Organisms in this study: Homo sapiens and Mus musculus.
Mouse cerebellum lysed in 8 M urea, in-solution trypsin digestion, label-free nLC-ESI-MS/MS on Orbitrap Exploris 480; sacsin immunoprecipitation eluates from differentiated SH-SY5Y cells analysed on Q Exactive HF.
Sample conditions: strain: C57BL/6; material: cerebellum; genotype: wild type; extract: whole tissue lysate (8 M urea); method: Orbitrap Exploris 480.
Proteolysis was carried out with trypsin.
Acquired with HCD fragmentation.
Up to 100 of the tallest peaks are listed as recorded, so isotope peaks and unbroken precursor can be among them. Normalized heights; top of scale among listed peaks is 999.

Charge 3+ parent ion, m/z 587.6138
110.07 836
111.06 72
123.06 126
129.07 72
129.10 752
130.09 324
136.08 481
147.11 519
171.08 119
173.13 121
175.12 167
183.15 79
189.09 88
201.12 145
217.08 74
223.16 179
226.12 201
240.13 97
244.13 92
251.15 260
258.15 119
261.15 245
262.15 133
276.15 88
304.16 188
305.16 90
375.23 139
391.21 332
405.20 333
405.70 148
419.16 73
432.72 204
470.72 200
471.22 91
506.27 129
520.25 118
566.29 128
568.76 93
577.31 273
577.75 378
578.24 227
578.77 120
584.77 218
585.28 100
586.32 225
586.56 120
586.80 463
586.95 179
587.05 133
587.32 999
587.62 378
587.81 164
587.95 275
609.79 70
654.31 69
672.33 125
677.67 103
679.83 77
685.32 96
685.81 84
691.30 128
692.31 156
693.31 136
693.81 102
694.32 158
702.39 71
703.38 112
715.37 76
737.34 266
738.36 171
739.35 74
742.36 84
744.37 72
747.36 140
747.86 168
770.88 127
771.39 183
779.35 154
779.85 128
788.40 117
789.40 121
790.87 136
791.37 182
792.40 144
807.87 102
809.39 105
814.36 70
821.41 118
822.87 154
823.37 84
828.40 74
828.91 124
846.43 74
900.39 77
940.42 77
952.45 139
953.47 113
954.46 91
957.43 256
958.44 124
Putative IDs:
1. RKEEEHMIDW[+31.9898]VEK	strong
Mods: dioxidation on W10
Calculated mass: 1759.8199 Da
Observed mass: 1759.820 Da
Residues whose order the peaks leave open: R1-E4, I8-D9, W10-V11
Annotated peaks: 147.11 y1 | 276.15 y2 | 821.41 y6 | 952.45 y7 | 609.79 y9 2+ | 672.33 b5 | 809.39 b6 | 405.20 b6 2+ | 940.42 b7 | 470.72 b7 2+ | 584.77 b9 2+ | 807.87 b12 2+ | 129.10 y1-H2O | 130.09 y1-NH3 | 258.15 y2-H2O | 691.30 y5-NH3 | 654.31 b5-H2O | 791.37 b6-H2O | 110.07 imm H | 405.70 b6 2+ 13C | 471.22 b7 2+ 13C | 585.28 b9 2+ 13C